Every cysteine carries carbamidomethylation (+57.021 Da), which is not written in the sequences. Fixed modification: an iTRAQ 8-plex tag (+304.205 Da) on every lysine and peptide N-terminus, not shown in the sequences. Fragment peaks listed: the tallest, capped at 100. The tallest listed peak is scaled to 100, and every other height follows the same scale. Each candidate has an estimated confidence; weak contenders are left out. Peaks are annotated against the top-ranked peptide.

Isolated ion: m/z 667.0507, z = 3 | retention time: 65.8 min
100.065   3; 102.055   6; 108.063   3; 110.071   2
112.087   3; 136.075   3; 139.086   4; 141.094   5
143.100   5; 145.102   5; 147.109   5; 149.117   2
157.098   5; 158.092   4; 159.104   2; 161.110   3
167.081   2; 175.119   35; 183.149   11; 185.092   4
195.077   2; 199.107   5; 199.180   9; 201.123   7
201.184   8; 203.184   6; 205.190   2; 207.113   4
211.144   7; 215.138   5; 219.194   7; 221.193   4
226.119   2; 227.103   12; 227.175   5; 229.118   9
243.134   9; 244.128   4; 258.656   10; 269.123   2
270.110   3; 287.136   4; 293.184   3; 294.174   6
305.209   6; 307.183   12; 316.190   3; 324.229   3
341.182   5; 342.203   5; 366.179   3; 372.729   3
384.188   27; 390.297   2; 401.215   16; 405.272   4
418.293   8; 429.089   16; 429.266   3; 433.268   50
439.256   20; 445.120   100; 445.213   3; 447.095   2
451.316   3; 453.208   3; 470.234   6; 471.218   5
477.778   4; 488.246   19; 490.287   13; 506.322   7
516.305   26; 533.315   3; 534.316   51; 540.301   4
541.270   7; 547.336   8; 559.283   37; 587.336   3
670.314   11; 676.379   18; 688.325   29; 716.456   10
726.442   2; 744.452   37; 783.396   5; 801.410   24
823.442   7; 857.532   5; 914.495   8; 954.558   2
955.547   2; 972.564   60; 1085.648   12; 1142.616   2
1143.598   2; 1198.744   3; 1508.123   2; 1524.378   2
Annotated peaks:
102.055	immonium E
112.087	immonium R-17
157.098	int(SP-28)
158.092	y1-17
167.081	int(SP-18)
175.119	y1
183.149	int(PL-28)
185.092	int(SP)
199.107	int(TP)
199.180	int(LI-28)
201.123	int(ID-28)
211.144	int(PL)
215.138	int(LE-28)
227.103	int(PE)
227.175	int(LI)
229.118	int(ID)
243.134	int(LE)
287.136	y2-17
305.209	tag ion
324.229	int(PLI)
342.203	int(LID)
384.188	y3-17
401.215	y3
405.272	a1
433.268	b1
439.256	int(PLID)
470.234	y4-18
471.218	y4-17
488.246	y4
506.322	a2
516.305	b2-18
534.316	b2
541.270	y5-18
559.283	y5
670.314	y6-18
676.379	y12-17(2+)
688.325	y6
716.456	a4
726.442	b4-18
744.452	b4
783.396	y7-18
801.410	y7
857.532	b5
914.495	y8
954.558	b6-18
955.547	b6-17
972.564	b6
1085.648	b7
1142.616	y10
1198.744	b8
Interpretation: QTPLIDLLLEASPER
Match confidence: 0.99
PTMs: only the fixed ones; Chemical formula: C82[13C]7H151N22[15N]O28; Bonds covered: 12 of 14; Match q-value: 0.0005

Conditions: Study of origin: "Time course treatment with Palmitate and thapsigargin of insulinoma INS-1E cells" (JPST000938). Sample: Rattus rattus. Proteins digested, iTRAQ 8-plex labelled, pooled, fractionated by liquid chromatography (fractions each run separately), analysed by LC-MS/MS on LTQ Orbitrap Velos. Experimental condition: material: INS-1E insulinoma cells; strain: INS-1E. Enzyme: trypsin. Tandem mass spectra were obtained on LTQ Orbitrap Velos by means of HCD fragmentation.